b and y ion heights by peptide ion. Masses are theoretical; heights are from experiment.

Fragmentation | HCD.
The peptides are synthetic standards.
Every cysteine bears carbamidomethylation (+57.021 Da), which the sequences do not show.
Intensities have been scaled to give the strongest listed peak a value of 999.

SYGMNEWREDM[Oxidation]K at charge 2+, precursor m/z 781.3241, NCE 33
147.113;195 y1
251.103;434 b2
294.148;662 y2
308.124;999 b3
409.175;54 y3
439.165;11 b4
538.218;43 y4
553.208;22 b5
562.245;54 y8(2+)
627.766;87 y9(2+)
656.276;315 y10(2+)
682.250;54 b6
694.319;130 y5
737.808;87 y11(2+)
880.398;282 y6
1009.441;195 y7
1024.431;76 b8
1123.484;304 y8
1153.473;65 b9
1254.524;87 y9
1268.500;640 b10
1311.546;315 y10
1415.536;43 b11

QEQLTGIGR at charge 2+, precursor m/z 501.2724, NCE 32
175.119;80 y1
232.140;260 y2
252.150;20 y5(2+)
258.108;160 b2
345.224;70 y3
386.167;70 b3
402.246;609 y4
503.294;999 y5
616.378;559 y6
744.436;579 y7
873.479;110 y8

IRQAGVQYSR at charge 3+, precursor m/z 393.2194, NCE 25
175.119;100 y1
213.111;20 y3(2+)
235.148;20 b4(2+)
262.151;160 y2
263.658;90 b5(2+)
270.192;20 b2
277.140;60 y4(2+)
313.193;40 b6(2+)
326.674;10 y5(2+)
377.222;20 b7(2+)
398.251;60 b3
425.214;719 y3
469.288;70 b4
526.310;999 b5
532.783;60 y9(2+)
553.273;779 y4
625.378;430 b6
652.341;40 y5
709.363;30 y6
753.437;60 b7

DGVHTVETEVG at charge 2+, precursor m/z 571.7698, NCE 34
173.056;20 b2
175.108;999 y2
369.674;30 b7(2+)
409.183;430 b4
420.198;70 b8(2+)
484.720;40 b9(2+)
510.231;509 b5
609.299;440 b6
738.342;799 b7
839.389;410 b8
968.432;829 b9

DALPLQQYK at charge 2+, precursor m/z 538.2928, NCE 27
147.113;10 y1
187.071;260 b2
300.155;100 b3
310.176;10 y2
388.719;629 y6(2+)
438.235;20 y3
445.261;120 y7(2+)
566.293;50 y4
679.377;50 y5
776.430;999 y6
889.514;40 y7

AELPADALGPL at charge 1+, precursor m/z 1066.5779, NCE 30
132.102;78 y1
229.155;764 y2
286.176;548 y3
314.171;313 b3
399.260;255 y4
482.261;215 b5
597.288;353 b6
668.325;999 b7
753.414;862 y8
781.409;411 b8
838.430;294 b9

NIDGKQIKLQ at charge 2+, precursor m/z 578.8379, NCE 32
147.076;999 y1
228.134;470 b2
260.160;569 y2
343.161;170 b3
388.255;470 y3
400.183;70 b4
407.761;100 y7(2+)
465.274;470 y8(2+)
501.340;240 y4
505.803;190 b9(2+)
521.816;210 y9(2+)
528.278;70 b5
629.398;310 y5
656.336;240 b6
769.420;240 b7
814.515;410 y7
897.515;80 b8
929.541;999 y8
1010.599;180 b9

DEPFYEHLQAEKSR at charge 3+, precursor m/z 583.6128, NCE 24
245.077;208 b2
484.767;21 y8(2+)
549.289;42 y9(2+)
630.820;146 y10(2+)
704.354;146 y11(2+)
752.881;999 y12(2+)

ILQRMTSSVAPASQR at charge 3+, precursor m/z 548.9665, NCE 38
175.119;120 y1
227.175;60 b2
279.653;320 y5(2+)
303.178;20 y2
315.172;20 y6(2+)
372.215;20 b6(2+)
390.210;120 y3
461.247;270 y4
511.335;30 b4
558.299;999 y5
629.337;280 y6
642.376;20 b5
645.833;10 y12(2+)
709.862;110 y13(2+)
728.405;40 y7
743.423;30 b6
766.404;60 y14(2+)
815.437;30 y8
830.455;40 b7
902.469;20 y9
917.487;230 b8
1016.556;80 b9
1087.593;50 b10

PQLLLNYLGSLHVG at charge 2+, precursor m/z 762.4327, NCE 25
175.108;20 y2
226.119;969 b2
312.167;370 y3
339.203;789 b3
425.251;60 y4
452.287;619 b4
512.283;150 y5
565.371;360 b5
569.304;450 y6
675.382;999 b12(2+)
679.414;130 b6
682.388;320 y7
713.906;70 y13(2+)
724.917;839 b13(2+)
842.477;150 b7
845.452;270 y8
955.561;130 b8
959.495;559 y9
1012.583;50 b9
1072.579;599 y10
1099.615;30 b10
1185.663;420 y11
1212.699;80 b11
1298.747;529 y12
1426.805;30 y13

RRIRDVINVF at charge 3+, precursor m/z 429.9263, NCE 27
166.086;250 y1
265.155;30 y2
291.701;20 b4(2+)
349.214;60 b5(2+)
398.749;20 b6(2+)
455.291;50 b7(2+)
512.312;999 b8(2+)
561.846;270 b9(2+)

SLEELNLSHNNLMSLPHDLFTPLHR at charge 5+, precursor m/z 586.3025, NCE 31
156.593;10 y2(2+)
175.119;230 y1
201.123;999 b2
261.661;340 y4(2+)
312.178;240 y2
330.166;140 b3
411.556;20 y10(3+)
425.262;180 y3
459.209;70 b4
499.775;10 y8(2+)
522.315;879 y4
568.304;210 y9(2+)
572.293;20 b5
616.830;949 y10(2+)
623.362;250 y5
626.302;40 b11(2+)
673.372;90 y11(2+)
681.351;150 y17(3+)
682.844;10 b12(2+)
710.362;170 y18(3+)
716.888;240 y12(2+)
748.057;110 y19(3+)
770.431;250 y6
782.409;310 y13(2+)
786.071;180 y20(3+)
823.766;110 y21(3+)
838.951;50 y14(2+)
866.780;20 y22(3+)
883.515;190 y7
895.972;40 y15(2+)
952.994;80 y16(2+)
998.542;270 y8
1021.523;40 y17(2+)
1065.039;30 y18(2+)
1135.601;70 y9
1232.653;160 y10
1432.770;10 y12